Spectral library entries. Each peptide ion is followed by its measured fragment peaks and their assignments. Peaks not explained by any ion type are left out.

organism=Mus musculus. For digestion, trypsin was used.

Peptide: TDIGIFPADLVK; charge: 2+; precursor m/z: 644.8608
120.08,100 imm. F
129.10,54 y1-H2O
130.09,15 y1-NH3
147.11,25 y1
189.09,19 a2
217.08,55 b2
284.12,25 internal PAD
284.20,12 internal IGI
302.17,14 a3
330.16,15 b3
369.17,13 b4-H2O
387.19,42 b4
397.21,24 internal PADL
642.38,78 y6
789.45,81 y7
902.53,21 y8
959.56,71 y9
Assignment confidence: 0.99

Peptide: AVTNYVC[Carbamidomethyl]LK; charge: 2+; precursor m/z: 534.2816
129.10,44 y1-H2O
130.09,19 y1-NH3
133.04,7 imm. C(cam)
136.08,31 imm. Y
143.12,100 a2
147.11,27 y1
171.11,37 b2
260.20,13 y2
272.16,6 b3
379.16,12 internal TNY
420.23,35 y3
423.17,4 internal YVC[Carbamidomethyl]
478.23,5 internal VTNY
519.30,24 y4
682.36,16 y5
796.40,12 y6
897.45,23 y7
Assignment confidence: 0.99

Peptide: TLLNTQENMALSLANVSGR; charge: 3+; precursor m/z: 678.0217
101.07,12 imm. Q
102.06,8 imm. E
104.05,22 imm. M
173.13,22 internal LS-CO
175.12,19 y1
183.11,7 internal LS-H2O
187.14,42 a2
197.13,7 b2-H2O
199.18,9 internal LL-CO
201.12,17 internal LS
215.14,36 b2
227.18,7 internal LL
228.13,9 internal LN
230.11,5 internal TQ
232.14,9 y2
244.09,6 internal EN
319.17,22 y3
418.24,12 y4
515.26,6 y5-NH3
532.28,46 y5
586.29,6 y6-NH3
603.32,100 y6
716.40,38 y7
785.42,6 y8-H2O
786.41,8 y8-NH3
800.42,9 b7
803.44,83 y8
896.45,9 b8-H2O
897.43,13 b8-NH3
914.45,25 b8
916.52,45 y9
987.56,17 y10
1028.47,6 b9-NH3
1045.49,13 b9
1098.53,7 b10-H2O
1099.51,8 b10-NH3
1116.52,10 b10
1118.59,6 y11
Assignment confidence: 0.99

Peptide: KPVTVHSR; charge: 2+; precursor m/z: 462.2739
110.07,11 imm. H
169.13,21 internal PV-CO
175.12,8 y1
197.13,8 internal PV
208.14,6 b2-H2O
226.16,6 b2
307.21,9 b3-H2O
398.23,36 y7 2+
399.21,10 y3
453.27,10 precursor-H2O 2+
498.28,11 y4
599.32,49 y5
698.39,38 y6
795.44,100 y7
Assignment confidence: 0.99